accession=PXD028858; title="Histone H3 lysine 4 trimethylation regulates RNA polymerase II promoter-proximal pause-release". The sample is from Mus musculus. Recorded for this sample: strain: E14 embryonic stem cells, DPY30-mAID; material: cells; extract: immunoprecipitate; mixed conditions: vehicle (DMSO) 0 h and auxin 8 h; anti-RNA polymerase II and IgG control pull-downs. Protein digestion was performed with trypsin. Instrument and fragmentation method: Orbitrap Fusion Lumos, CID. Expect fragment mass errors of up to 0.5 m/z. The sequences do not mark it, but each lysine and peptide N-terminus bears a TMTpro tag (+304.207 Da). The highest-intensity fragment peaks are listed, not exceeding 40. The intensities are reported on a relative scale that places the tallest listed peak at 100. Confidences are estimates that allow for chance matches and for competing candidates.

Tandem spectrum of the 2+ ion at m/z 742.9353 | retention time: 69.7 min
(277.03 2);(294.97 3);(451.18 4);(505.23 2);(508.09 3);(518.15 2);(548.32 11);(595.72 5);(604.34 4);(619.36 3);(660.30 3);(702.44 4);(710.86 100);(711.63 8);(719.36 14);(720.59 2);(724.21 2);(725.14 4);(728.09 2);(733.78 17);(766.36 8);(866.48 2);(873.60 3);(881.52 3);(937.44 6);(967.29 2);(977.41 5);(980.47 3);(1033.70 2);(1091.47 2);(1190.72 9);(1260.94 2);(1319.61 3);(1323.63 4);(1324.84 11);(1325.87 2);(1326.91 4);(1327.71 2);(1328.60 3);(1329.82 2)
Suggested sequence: SLVDM(+15.99)APK [0.99]
Theoretical neutral mass: 1483.8565 Da
Intensity explained: 29%
Bond coverage: 6 of 7
Protein's organism: Mus musculus
Stretches of unproven order: S1-L2
Assigned peaks:
451.18 → y1
505.23 → b2
548.32 → y2
604.34 → b3
619.36 → y3
719.36 → b4
733.78 → parent-H2O²⁺
766.36 → y4
866.48 → b5
881.52 → y5
937.44 → b6
980.47 → y6